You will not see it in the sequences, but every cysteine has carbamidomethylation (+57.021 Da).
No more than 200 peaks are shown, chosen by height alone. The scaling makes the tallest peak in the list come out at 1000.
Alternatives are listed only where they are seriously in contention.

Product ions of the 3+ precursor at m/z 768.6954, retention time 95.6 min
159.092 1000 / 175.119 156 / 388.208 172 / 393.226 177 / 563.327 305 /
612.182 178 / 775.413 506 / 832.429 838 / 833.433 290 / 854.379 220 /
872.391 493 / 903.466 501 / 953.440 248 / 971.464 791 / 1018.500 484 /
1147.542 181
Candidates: {"EHGFGSGSLVWEDAGPDAVAFR": "90%"}
Modifications: none; Mass error: +1.6 ppm; Matched intensity: 97%; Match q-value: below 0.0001; Residues the ladder does not order: E1-L9, P16-D17, A18-V19, A20-F21
Peak identities: 159.09: imm W; 175.12: y1; 388.21: y7++; 393.23: y3; 563.33: y5; 775.41: y7; 832.43: y8; 833.43: y8 iso1; 854.38: b9-H2O; 872.39: b9; 903.47: y9; 953.44: b10-H2O; 971.46: b10; 1018.50: y10; 1147.54: y11

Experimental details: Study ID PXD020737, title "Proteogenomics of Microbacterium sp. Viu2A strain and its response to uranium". Origin (species): Microbacterium sp. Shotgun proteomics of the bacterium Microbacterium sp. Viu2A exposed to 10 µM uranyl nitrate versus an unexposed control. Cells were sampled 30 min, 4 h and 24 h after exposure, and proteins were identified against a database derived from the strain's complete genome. Sample details: strain: Viu2A. Digestion of the proteins employed trypsin. The mass spectrometer used for acquisition was Q Exactive HF.